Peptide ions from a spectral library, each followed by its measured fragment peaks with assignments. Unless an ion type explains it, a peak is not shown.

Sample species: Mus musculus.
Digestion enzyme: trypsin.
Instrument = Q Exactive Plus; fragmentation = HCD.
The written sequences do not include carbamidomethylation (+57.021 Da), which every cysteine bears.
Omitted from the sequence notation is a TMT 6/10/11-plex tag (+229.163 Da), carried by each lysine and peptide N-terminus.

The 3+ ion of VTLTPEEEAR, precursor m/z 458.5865
430.285 (999) <b2>, 543.369 (588) <b3>, 730.334 (509) <y6>, 230.170 (418) <cleaved tag>, 246.155 (409) <y2>
329.238 (365) <b1>, 504.240 (351) <y4>, 633.283 (319) <y5>, 175.119 (305) <y1>, 199.107 (275) <int(TP)>
227.102 (238) <int(PE)>, 412.275 (217) <b2-18>, 365.671 (214) <y6^2>, 515.375 (201) <a3>, 301.243 (145) <a1>
615.271 (144) <y5-18>, 644.417 (142) <b4>, 375.199 (111) <y3>, 525.358 (107) <b3-18>, 626.405 (80) <b4-18>
158.092 (80) <y1-17>, 356.144 (71) <int(PEE)>, 229.129 (68) <y2-17>, 402.290 (64) <a2>, 616.421 (62) <a4>
102.055 (56) <Imm-E>, 241.082 (50) <int(EE-18)>, 713.312 (42) <y6-17>, 485.187 (30) <int(PEEE)>, 259.092 (29) <int(EE)>
201.087 (25) <int(EA)>, 486.228 (22) <y4-18>, 181.096 (22) <int(TP-18)>
P(correct): 99%

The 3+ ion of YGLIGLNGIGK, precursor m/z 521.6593
433.296 (999) <y2>, 230.169 (627) <cleaved tag>, 733.441 (424) <b5>, 563.337 (380) <b3>, 376.274 (346) <y1>
450.253 (194) <b2>, 136.075 (158) <Imm-Y>, 535.342 (140) <a3>, 676.421 (134) <b4>, 492.301 (111) <y8-17^2>
603.400 (99) <y4>, 546.379 (82) <y3>, 846.526 (62) <b6>, 393.232 (51) <b1>, 648.425 (49) <a4>
285.154 (46) <int(GLN)>, 818.528 (40) <a6>, 1017.588 (38) <b8>
P(correct): 99%

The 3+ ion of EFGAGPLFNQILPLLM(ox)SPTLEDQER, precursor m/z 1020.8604
120.081 (999) <Imm-F>, 691.359 (827) <b5>, 901.495 (798) <b7>, 230.170 (706) <cleaved tag>, 211.144 (487) <int(PL)>
183.149 (459) <int(PL-28)>, 175.119 (438) <y1>, 432.219 (389) <y3>, 1480.761 (334) <y13-64>, 634.338 (314) <b4>
243.108 (300) <int(NQ)>, 987.471 (270) <y8>, 1048.564 (253) <b8>, 1074.502 (251) <y9>, 262.118 (210) <int(FN)>
324.227 (200) <int(ILP)>, 873.502 (172) <a7>, 359.212 (166) <b1>, 1157.538 (159) <y10-64>, 1290.666 (158) <b10>
547.246 (145) <y4>, 1544.757 (143) <y13>, 1162.606 (130) <b9>, 563.301 (130) <b3>, 390.177 (126) <int(FNQ)>
101.071 (122) <Imm-Q>, 242.149 (112) <int(QI)>, 1403.749 (97) <b11>, 506.280 (92) <b2>, 1221.539 (80) <y10>
471.263 (80) <int(PLLM(ox))>, 606.343 (79) <a4>, 158.092 (78) <y1-17>, 214.154 (69) <int(QI-28)>, 676.288 (68) <y5>
772.883 (66) <y13^2>
P(correct): 99%

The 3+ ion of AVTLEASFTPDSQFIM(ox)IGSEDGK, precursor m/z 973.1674
433.296 (999) <y2>, 120.081 (914) <Imm-F>, 821.417 (910) <y6>, 230.169 (677) <cleaved tag>, 743.447 (500) <b5>
1150.635 (476) <b9+i>, 1149.632 (459) <b9>, 814.484 (380) <b6>, 213.086 (374) <int(PD)>, 548.323 (372) <y3>
901.517 (361) <b7>, 428.176 (357) <int(PDSQ)>, 614.406 (322) <b4>, 934.500 (313) <y7>, 501.322 (291) <b3>
883.505 (287) <b7-18>, 376.274 (265) <y1>, 764.395 (262) <y5>, 1030.574 (252) <b8-18>, 301.206 (237) <b1>
400.275 (236) <b2>, 1017.539 (224) <y8-64>, 300.118 (204) <int(PDS)>, 677.365 (168) <y4>, 261.126 (160) <int(IM(ox))>
1131.623 (150) <b9-18>, 233.131 (141) <int(IM(ox)-28)>, 1048.584 (119) <b8>, 575.245 (117) <int(PDSQF)>, 282.107 (109) <int(PDS-18)>
216.097 (102) <int(SQ)>, 185.092 (100) <int(PD-28)>, 1081.535 (97) <y8>, 1130.627 (94) <y9-64>, 408.194 (93) <int(FIM(ox))>
803.408 (87) <y6-18>, 102.055 (82) <Imm-E>, 363.165 (73) <int(SQF)>, 249.123 (71) <int(FT)>
P(correct): 99%